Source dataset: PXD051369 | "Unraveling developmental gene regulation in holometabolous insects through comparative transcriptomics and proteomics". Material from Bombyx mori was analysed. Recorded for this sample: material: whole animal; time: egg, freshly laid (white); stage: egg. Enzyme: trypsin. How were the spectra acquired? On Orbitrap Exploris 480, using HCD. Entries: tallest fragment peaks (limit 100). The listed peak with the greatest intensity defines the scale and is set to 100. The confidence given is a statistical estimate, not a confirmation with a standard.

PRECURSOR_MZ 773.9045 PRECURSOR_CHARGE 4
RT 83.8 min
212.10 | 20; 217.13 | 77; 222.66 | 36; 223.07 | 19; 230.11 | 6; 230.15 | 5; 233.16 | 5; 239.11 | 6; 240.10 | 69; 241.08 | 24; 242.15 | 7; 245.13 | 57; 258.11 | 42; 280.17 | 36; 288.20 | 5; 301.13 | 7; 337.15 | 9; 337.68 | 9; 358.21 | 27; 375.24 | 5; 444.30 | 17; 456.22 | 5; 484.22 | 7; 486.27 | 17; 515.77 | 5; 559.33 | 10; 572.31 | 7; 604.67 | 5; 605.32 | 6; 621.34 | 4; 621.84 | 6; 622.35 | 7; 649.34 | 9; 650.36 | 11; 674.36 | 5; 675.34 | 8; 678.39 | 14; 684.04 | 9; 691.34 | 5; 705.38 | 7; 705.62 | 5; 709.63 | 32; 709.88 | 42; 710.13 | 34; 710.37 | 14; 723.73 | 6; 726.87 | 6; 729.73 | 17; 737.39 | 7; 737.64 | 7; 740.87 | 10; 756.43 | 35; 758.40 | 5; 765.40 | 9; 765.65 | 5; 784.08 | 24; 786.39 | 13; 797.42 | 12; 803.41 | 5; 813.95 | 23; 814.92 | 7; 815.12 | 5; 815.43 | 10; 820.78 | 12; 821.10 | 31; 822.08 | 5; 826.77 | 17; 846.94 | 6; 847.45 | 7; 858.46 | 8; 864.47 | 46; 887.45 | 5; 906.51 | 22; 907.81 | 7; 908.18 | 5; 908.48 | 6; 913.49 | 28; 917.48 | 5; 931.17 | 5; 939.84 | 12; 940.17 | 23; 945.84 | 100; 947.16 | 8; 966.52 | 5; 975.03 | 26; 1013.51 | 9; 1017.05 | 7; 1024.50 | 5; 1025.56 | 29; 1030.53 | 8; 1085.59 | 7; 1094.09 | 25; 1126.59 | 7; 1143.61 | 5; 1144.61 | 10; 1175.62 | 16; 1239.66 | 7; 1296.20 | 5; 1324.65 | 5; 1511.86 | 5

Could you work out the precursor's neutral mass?
3091.589 Da. Working: subtract the proton mass 1.00728 from the m/z, then multiply by 4.

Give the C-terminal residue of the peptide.
Arginine (R)

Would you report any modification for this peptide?
Yes, the following: carbamidomethylation on K11.

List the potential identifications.
EQPFLQYHTHK[Carbamidomethyl]DGVLVINIEDDRIR (confidence 85%)

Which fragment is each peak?
945.84 -> y(23) 3+, 217.13 -> PF-CO internal, 240.10 -> b(2)-H2O, 245.13 -> PF internal, 864.47 -> y(21) 3+, 258.11 -> b(2), 709.88 -> y(23) 4+ isotope, 222.66 -> y(3) 2+, 280.17 -> y(4) 2+, 756.43 -> y(13) 2+, 710.13 -> y(23) 4+ 2nd isotope, 709.63 -> y(23) 4+, 1025.56 -> y(17) 2+, 913.49 -> y(22) 3+, 358.21 -> PFL internal, 975.03 -> y(16) 2+, 1094.09 -> y(18) 2+, 241.08 -> b(2)-NH3, 784.08 -> y(19) 3+, 813.95 -> y(14) 2+, 906.51 -> y(15) 2+, 729.73 -> y(18) 3+, 486.27 -> QPFL internal, 826.77 -> y(20) 3+, 444.30 -> y(3), 1175.62 -> y(19) 2+, 678.39 -> y(11) 2+, 650.36 -> y(16) 3+, 559.33 -> y(4), 337.68 -> y(5) 2+, 337.15 -> b(3)-H2O, 684.04 -> y(17) 3+, 649.34 -> PFLQY internal, 1013.51 -> y(8)-NH3, 1030.53 -> y(8), 1126.59 -> y(9)-NH3, 622.35 -> y(10) 2+ isotope, 572.31 -> y(9) 2+, 1017.05 -> y(17)-NH3 2+, 484.22 -> b(4)-H2O, 1239.66 -> y(20) 2+, 242.15 -> LQ internal, 301.13 -> YH internal, 1085.59 -> y(18)-NH3 2+, 621.84 -> y(10) 2+, 230.11 -> a(2), 239.11 -> HT internal, 1143.61 -> y(9), 604.67 -> y(15) 3+, 803.41 -> y(6), 515.77 -> y(8) 2+, 288.20 -> y(2), 966.52 -> y(16)-NH3 2+, 1511.86 -> y(13), 1296.20 -> y(21) 2+, 674.36 -> y(5)